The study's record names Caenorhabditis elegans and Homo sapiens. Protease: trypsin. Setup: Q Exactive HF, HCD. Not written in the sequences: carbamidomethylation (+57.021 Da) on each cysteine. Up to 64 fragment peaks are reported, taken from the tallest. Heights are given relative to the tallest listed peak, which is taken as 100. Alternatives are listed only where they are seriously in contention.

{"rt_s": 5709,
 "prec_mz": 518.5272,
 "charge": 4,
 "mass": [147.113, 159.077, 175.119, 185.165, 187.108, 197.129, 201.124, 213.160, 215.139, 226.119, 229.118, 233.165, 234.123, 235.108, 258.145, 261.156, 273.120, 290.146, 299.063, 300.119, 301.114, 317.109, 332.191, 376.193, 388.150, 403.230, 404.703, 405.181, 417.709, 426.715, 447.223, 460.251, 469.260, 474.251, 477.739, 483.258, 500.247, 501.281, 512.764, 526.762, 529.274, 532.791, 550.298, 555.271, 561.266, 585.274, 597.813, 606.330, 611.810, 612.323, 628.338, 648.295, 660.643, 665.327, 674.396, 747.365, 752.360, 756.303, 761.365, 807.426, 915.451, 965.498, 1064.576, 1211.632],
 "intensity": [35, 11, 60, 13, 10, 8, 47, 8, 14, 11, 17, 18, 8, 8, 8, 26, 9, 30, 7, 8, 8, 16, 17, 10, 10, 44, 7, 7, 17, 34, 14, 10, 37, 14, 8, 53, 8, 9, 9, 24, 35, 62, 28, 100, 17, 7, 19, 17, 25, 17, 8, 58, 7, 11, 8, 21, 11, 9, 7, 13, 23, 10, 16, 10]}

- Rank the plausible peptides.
  KIEEHNTLVFIVSNDANK [0.99]

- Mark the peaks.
  147.113 y1 | 261.156 y2 | 332.191 y3 | 447.223 y4 | 561.266 y5 | 648.295 y6 | 747.365 y7 | 915.451 y16++ | 376.193 b6++ | 426.715 b7++ | 965.498 b8 | 483.258 b8++ | 1064.576 b9 | 532.791 b9++ | 1211.632 b10 | 606.330 b10++ | 417.709 b7-H2O++ | 474.251 b8-H2O++ | 597.813 b10-NH3++ | 301.114 internal-NDA | 317.109 internal-SND
Another precursor seems to contribute: VRGTDVESAHGIPSDFLDR, 4+, precursor 518.51. Ions: 175.119 y1 | 290.146 y2 | 403.230 y3 | 529.274 b5 | 550.298 y4 | 628.338 b6 | 665.327 y5 | 752.360 y6